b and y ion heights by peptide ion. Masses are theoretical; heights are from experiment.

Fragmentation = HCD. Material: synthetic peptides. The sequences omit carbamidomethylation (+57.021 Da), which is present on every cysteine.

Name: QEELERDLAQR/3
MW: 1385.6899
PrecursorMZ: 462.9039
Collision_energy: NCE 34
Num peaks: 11
175.119 79 y1
303.178 16 y2
374.215 35 y3
379.717 41 y6++
393.193 4 b6++
444.238 61 y7++
487.299 29 y4
500.780 68 y8++
565.302 100 y9++
602.326 17 y5
629.823 26 y10++

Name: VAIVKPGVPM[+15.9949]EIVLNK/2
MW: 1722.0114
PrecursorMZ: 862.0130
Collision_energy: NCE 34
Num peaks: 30
147.113 8 y1
171.113 40 b2
261.156 22 y2
284.197 100 b3
374.240 15 y3
383.265 14 b4
431.281 1 b9++
473.308 11 y4
480.265 2 y8++
504.799 1 b10++
511.360 1 b5
569.320 2 b11++
586.392 5 y5
606.836 4 y11++
608.413 2 b6
665.434 3 b7
670.884 4 y12++
715.435 3 y6
720.418 1 y13++
764.503 13 b8
959.523 17 y8
1008.591 1 b10
1058.591 1 y9
1115.613 3 y10
1137.634 4 b11
1212.666 28 y11
1250.718 1 b12
1340.761 5 y12
1349.786 1 b13
1439.829 2 y13

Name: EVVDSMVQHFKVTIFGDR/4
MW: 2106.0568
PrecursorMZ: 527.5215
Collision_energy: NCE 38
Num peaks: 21
175.119 56 y1
229.118 15 b2
247.622 2 y4++
290.146 1 y2
347.167 38 y3
494.236 100 y4
541.803 4 y9++
607.320 39 y5
610.333 31 y10++
674.362 8 y11++
708.367 83 y6
723.896 19 y12++
789.417 17 y13++
807.421 49 b14++
807.436 49 y7
832.932 13 y14++
890.446 16 y15++
935.531 44 y8
1082.599 43 y9
1219.658 17 y10
1347.717 4 y11

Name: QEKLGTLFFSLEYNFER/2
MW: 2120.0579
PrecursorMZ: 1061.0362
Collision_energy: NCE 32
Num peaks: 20
175.119 41 y1
258.108 16 b2
386.203 5 b3
451.230 6 y3
499.287 23 b4
556.309 6 b5
657.357 7 b6
728.336 26 y5
857.379 16 y6
932.486 39 y15++
970.463 15 y7
1057.495 47 y8
1204.563 76 y9
1351.632 96 y10
1464.716 47 y11
1556.800 7 b13
1565.763 32 y12
1622.785 100 y13
1735.869 53 y14
1863.964 9 y15

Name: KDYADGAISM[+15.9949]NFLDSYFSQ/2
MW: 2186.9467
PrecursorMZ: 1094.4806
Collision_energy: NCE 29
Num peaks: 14
147.076 87 y1
234.108 100 y2
244.129 21 b2
381.177 44 y3
478.230 22 b4
544.240 7 y4
593.257 19 b5
665.293 27 b12++
721.315 31 b7
779.348 9 b14++
822.864 18 b15++
834.399 64 b8
921.431 9 b9
1442.662 12 b13

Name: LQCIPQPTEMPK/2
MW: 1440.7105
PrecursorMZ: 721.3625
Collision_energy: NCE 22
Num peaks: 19
147.113 1 y1
242.150 28 b2
244.166 6 y2
375.206 2 y3
402.181 34 b3
464.234 3 y8++
504.249 1 y4
515.265 28 b4
600.791 5 y10++
612.317 1 b5
664.820 4 y11++
702.349 10 y6
740.376 4 b6
830.408 2 y7
927.460 100 y8
1040.544 11 y9
1067.519 1 b9
1198.559 3 b10
1200.575 30 y10

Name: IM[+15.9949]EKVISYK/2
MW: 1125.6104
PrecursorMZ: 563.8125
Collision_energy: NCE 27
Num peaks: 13
147.113 64 y1
261.127 31 b2
310.176 17 y2
390.169 16 b3
397.208 32 y3
507.270 100 y8++
510.292 11 y4
609.361 21 y5
617.333 12 b5
730.417 12 b6
737.456 16 y6
866.498 76 y7
980.512 14 b8

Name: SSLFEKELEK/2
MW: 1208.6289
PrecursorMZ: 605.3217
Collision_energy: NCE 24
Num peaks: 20
147.113 46 y1
175.071 15 b2
276.155 10 y2
288.155 16 b3
389.239 10 y3
435.224 5 b4
461.748 25 y7++
518.282 100 y4
518.290 100 y8++
532.269 6 b9++
561.806 28 y9++
564.266 8 b5
646.377 26 y5
692.361 6 b6
775.420 42 y6
821.404 16 b7
922.488 65 y7
934.488 11 b8
1035.572 19 y8
1063.531 22 b9